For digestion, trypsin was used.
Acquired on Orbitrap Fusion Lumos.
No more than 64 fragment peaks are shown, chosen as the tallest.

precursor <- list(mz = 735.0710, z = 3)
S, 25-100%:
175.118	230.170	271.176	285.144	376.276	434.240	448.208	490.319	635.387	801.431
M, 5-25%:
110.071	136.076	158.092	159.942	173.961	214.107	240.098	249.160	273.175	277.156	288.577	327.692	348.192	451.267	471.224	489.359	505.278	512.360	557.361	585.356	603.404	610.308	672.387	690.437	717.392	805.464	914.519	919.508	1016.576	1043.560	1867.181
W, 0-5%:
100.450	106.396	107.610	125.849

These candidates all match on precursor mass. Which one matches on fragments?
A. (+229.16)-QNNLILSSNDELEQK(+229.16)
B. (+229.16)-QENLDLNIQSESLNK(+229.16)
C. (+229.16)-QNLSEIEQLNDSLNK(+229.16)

C, which is (+229.16)-QNLSEIEQLNDSLNK(+229.16). Matching b and y ions: 1 for A, 4 for B and 11 for C.

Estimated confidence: firm
Fragment ions: cleaved tag 230.17, y(1) 376.28, internal-QLND 471.22, y(2) 490.32, a(3) 557.36, b(3) 585.36, y(3) 603.40, b(4) 672.39, y(4) 690.44, b(5) 801.43, y(5) 805.46, b(6) 914.52, y(6) 919.51, b(7) 1043.56